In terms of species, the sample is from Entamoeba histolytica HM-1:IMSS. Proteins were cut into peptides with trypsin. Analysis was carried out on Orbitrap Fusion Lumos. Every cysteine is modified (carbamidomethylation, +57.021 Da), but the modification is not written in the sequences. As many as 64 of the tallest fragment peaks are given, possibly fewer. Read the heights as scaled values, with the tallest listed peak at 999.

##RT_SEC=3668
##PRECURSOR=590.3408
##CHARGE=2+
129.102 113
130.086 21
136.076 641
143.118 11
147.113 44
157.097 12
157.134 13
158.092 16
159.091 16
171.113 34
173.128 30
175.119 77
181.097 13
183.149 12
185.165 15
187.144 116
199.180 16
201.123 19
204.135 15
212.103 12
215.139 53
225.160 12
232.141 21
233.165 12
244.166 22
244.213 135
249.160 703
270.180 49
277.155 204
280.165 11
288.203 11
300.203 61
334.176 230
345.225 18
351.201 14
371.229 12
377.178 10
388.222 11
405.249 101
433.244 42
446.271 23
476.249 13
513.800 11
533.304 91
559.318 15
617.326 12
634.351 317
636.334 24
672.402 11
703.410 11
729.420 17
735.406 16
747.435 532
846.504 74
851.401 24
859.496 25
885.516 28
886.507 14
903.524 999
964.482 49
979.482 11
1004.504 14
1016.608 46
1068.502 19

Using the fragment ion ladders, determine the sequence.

With m/z 590.3408 and charge 2+, the precursor has a neutral mass of 1178.667 Da.

y series from the C-terminal end, starting value H2O + H+ (19.018):
y1 175.119: +156.101 = R
y2 232.141: +57.022 = G
y3 345.225: +113.084 = L/I
y4 446.271: +101.046 = T
y5 533.304: +87.033 = S
y6 634.351: +101.047 = T
y7 747.435: +113.084 = L/I
y8 846.504: +99.069 = V
y9 903.524: +57.020 = G
y10 1016.608: +113.084 = L/I
Whole peptide (MH+) minus the last y ion: 163.07 = Y

b ions, from the N-terminus, starting at a proton (1.007):
b2 277.155: +276.148 = a gap, perhaps L/I + Y
b3 334.176: +57.021 = G
b4 433.244: +99.068 = V

The match is the peptide YIGVITSTLGR. Its calculated mass is 1178.666 Da. Caveat: nothing in these steps tells L from I.

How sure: confident, 99%
What each peak is: 903.524 = y9, 249.160 = a2, 136.076 = imm. Y, 747.435 = y7, 634.351 = y6, 334.176 = b3, 277.155 = b2, 187.144 = int(IT-28), 129.102 = int(GV-28), 405.249 = a4, 533.304 = y5, 175.119 = y1, 846.504 = y8, 215.139 = int(IT), 270.180 = int(IGV), 1016.608 = y10, 433.244 = b4, 885.516 = y9-18, 446.271 = y4, 232.141 = y2, 345.225 = y3, 729.420 = y7-18, 158.092 = y1-17, 157.097 = int(GV), 617.326 = y6-17, 371.229 = int(GVIT)
Apparently also in the isolation window: IGEM(ox)VGDIFGK, 2+, precursor 591.30. Ions: 147.113 = y1, 171.113 = b2, 204.135 = y2, 351.201 = y3, 636.334 = y6, 735.406 = y7, 1068.502 = y10